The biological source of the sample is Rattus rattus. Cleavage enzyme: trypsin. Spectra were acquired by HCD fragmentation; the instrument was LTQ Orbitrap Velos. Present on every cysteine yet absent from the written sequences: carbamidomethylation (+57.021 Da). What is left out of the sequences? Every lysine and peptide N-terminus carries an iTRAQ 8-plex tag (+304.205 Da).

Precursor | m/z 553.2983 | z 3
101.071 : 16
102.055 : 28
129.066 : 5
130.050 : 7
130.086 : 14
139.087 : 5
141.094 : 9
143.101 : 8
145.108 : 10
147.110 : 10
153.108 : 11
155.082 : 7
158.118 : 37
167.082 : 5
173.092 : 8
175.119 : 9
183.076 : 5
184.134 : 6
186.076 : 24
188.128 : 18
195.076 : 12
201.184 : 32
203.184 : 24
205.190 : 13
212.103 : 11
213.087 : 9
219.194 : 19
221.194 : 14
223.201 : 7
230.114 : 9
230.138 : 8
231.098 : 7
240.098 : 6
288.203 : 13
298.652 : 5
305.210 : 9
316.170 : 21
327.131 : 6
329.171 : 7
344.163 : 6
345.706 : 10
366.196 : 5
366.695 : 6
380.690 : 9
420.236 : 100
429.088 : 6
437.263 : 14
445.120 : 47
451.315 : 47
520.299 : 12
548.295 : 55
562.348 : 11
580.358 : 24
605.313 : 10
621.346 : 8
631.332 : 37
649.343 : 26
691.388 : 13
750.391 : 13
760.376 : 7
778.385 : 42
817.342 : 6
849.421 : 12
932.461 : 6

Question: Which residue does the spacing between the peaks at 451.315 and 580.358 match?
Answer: For a gap of 129.043, the match is glutamate (E), with residue mass 129.043.

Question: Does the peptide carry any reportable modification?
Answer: No reportable modification.

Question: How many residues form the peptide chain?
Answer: It contains 9 residues.

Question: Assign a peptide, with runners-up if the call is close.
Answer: DQTEATQEK (0.99)

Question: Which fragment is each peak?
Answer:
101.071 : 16 Q immonium
102.055 : 28 E immonium
129.066 : 5 n/a
130.050 : 7 n/a
130.086 : 14 n/a
139.087 : 5 n/a
141.094 : 9 n/a
143.101 : 8 n/a
145.108 : 10 n/a
147.110 : 10 n/a
153.108 : 11 n/a
155.082 : 7 internal AT-H2O
158.118 : 37 n/a
167.082 : 5 n/a
173.092 : 8 internal AT
175.119 : 9 n/a
183.076 : 5 n/a
184.134 : 6 n/a
186.076 : 24 n/a
188.128 : 18 n/a
195.076 : 12 n/a
201.184 : 32 n/a
203.184 : 24 n/a
205.190 : 13 n/a
212.103 : 11 internal QT-H2O
213.087 : 9 internal TE-H2O
219.194 : 19 n/a
221.194 : 14 n/a
223.201 : 7 n/a
230.114 : 9 internal QT
230.138 : 8 n/a
231.098 : 7 internal TE
240.098 : 6 n/a
288.203 : 13 n/a
298.652 : 5 n/a
305.210 : 9 cleaved tag
316.170 : 21 n/a
327.131 : 6 n/a
329.171 : 7 n/a
344.163 : 6 n/a
345.706 : 10 y3-H2O^2+
366.196 : 5 n/a
366.695 : 6 n/a
380.690 : 9 n/a
420.236 : 100 b1
429.088 : 6 n/a
437.263 : 14 n/a
445.120 : 47 n/a
451.315 : 47 y1
520.299 : 12 a2
548.295 : 55 b2
562.348 : 11 y2-H2O
580.358 : 24 y2
605.313 : 10 n/a
621.346 : 8 a3
631.332 : 37 b3-H2O
649.343 : 26 b3
691.388 : 13 y3-NH3
750.391 : 13 a4
760.376 : 7 b4-H2O
778.385 : 42 b4
817.342 : 6 n/a
849.421 : 12 b5
932.461 : 6 b6-H2O

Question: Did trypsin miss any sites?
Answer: Missed sites: 0.

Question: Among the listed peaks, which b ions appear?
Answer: b1, b2, b3, b4 and b5.

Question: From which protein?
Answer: Oxysterol-binding protein (Osbpl8, A0A0G2JXN8, Rattus norvegicus), residues 719 to 727.